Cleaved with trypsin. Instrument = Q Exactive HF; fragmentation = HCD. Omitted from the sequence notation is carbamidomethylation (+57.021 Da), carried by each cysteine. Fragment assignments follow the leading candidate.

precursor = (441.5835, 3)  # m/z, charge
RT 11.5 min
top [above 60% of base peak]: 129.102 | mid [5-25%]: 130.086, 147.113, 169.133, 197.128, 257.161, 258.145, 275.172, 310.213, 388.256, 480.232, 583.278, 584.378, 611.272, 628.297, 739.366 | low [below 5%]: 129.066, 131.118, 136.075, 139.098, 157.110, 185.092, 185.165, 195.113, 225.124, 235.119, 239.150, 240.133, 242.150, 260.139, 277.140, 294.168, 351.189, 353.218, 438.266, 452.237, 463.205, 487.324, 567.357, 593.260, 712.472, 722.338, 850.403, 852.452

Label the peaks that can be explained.
y1 +K 147.113; y2 +Q 275.172; y3 +I 388.256; y4 +V 487.324; y5 +P 584.378; y6 +K 712.472; b2 +RH 294.168; b3 +G 351.189; b4 +E 480.232; b5 +M 611.272; b6 +K 739.366; y1-H2O 129.102; y1-NH3 130.086; y2-H2O 257.161; y2-NH3 258.145; b2-NH3 277.140; b4-NH3 463.205; b5-H2O 593.260; b6-NH3 722.338; a4 452.237; a5 583.278; int PV-CO 169.133; int PV 197.128; int IQ 242.150; int PVI 310.213

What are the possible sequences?
1. RHGEMKPVIQK	99%

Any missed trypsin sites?
1 altogether: after R1.

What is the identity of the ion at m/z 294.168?
The m/z 294.168 peak is b2, meaning the first 2 residues (RH), charge 1+.

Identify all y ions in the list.
y1, y2, y3, y4, y5 and y6.